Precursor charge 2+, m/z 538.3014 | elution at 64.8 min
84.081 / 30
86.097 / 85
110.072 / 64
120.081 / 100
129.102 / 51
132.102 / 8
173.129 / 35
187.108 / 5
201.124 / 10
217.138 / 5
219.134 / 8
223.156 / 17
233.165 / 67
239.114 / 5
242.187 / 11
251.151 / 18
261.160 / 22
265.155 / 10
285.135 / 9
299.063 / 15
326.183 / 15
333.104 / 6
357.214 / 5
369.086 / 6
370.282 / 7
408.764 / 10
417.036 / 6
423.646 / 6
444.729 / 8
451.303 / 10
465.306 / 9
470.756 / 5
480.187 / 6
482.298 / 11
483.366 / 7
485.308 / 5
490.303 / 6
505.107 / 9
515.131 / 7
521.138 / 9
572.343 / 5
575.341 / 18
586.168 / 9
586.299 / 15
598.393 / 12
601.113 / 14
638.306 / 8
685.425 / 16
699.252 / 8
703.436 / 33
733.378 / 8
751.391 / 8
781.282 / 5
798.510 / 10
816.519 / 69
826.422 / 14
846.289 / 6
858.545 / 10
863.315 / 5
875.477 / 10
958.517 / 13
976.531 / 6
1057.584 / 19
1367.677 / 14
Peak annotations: 120.081 = imm. F, 86.097 = imm. L/I, 110.072 = imm. H, 173.129 = a2, 84.081 = imm. K-NH3, 586.299 = b5, 958.517 = b8, 875.477 = y7, 265.155 = y2, 201.124 = b2, 490.303 = y4, 470.756 = b8-H2O++
Candidate: SLFHTPKFV
Assignment confidence: probable, 95%
Other candidates: none close
Modifications: none; Molecular formula: C53H78N12O12; Bond coverage: 4 of 8; Protein: Breast cancer type 2 susceptibility protein (BRCA2, P51587); Taxon: Homo sapiens; Neutral mass: 1074.588 Da
Probably mixed in: FILKKLDSI [z=2] - 132.102 = y1, 219.134 = y2, 261.160 = b2, 575.341 = y5, 703.436 = y6, 816.519 = y7, 858.545 = b7

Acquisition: Material from Homo sapiens was analysed. The sample: run type: fraction series; strain: SK-N-MC expressing HLA-A*02:01; material: cells; health: Ewing sarcoma; treatment: untreated; extract: HLA class I peptides (bb7.2 immunoprecipitation); fraction: 6. There was no protease digestion in this experiment. What were the spectra measured on? Orbitrap Fusion.